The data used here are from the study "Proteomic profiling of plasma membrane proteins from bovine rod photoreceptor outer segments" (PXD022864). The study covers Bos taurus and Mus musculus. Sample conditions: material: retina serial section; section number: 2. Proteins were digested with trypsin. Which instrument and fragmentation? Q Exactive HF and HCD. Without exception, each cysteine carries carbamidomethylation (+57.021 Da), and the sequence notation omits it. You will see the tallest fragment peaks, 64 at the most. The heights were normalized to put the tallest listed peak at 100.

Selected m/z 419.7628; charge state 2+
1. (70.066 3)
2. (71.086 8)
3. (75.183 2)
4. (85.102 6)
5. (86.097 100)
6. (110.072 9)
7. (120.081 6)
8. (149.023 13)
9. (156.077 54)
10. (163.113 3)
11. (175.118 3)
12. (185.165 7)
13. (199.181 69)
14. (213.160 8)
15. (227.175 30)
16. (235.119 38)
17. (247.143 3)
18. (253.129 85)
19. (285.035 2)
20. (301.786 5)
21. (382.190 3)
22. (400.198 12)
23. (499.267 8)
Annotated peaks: 156.08 is y1 +H, 253.13 is y2 +P, 400.20 is y3 +F, 499.27 is y4 +V, 227.18 is b2 +LL, 235.12 is y2-18, 382.19 is y3-18, 199.18 is a2, 185.17 is internal IV-28, 213.16 is internal IV, 247.14 is internal VF, 70.07 is immonium P, 86.10 is immonium L/I, 110.07 is immonium H, 120.08 is immonium F
Hits:
1. LLIVFPH, 0.99
Mods: none | Elemental formula: C43H67N9O8 | Monoisotopic mass: 837.5113 Da | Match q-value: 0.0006 | Taxon: Mus musculus | Measured neutral mass: 837.511 Da | Peptide ends: one end was not made by the enzyme | Order not fixed by the main ion series: none